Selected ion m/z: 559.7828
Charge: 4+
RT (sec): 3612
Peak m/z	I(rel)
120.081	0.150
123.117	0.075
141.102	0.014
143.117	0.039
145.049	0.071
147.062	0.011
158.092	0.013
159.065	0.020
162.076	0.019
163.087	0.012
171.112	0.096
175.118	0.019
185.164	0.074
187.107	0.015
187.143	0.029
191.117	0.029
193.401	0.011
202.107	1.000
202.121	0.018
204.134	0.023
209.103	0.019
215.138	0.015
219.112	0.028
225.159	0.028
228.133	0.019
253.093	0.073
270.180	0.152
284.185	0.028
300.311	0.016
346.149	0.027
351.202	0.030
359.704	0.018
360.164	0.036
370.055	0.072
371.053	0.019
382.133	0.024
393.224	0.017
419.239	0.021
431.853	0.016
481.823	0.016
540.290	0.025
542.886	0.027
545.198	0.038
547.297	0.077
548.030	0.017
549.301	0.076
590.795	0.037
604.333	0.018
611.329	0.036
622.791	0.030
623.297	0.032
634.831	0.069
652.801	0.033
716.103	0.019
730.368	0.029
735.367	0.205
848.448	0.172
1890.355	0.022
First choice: DHEYPALAAHQALHAAFFAR (0.90)
Modified residues: none
Calculated mass: 2235.0974 Da
Precursor mass error: +2.1 ppm
Matched intensity: 15%
Bond coverage: 9 of 19
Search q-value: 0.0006
From protein: Hemerythrin (THSYN_10140, A0A2K8U6Q0)
Position in protein: 67-86
Species: Candidatus Thiodictyon
Neutral mass: 2235.102 Da
Order not shown by the fragments: D1-H2, P5-A9, H10-A12, L13-A15, F18-A19
Interpreted peaks:
immonium F	120.081
y1-NH3	158.092
y1	175.118
b2	253.093
b3	382.133
y3	393.224
y4	540.290
b4	545.198
y5	611.329
y11++	634.831
b12++	652.801

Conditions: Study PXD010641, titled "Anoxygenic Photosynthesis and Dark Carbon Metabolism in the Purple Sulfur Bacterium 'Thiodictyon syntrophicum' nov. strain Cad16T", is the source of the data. Sample organism: Candidatus Thiodictyon syntrophicum str. Cad16. Sample conditions: strain: Cad16T; genome: GCA_002813775.1; material: cells from in situ dialysis bag culture; medium: autotrophic Pfennig's medium II; setting: Lake Cadagno chemocline, in situ. Protease: trypsin. Spectra were acquired by HCD fragmentation; the instrument was Q Exactive.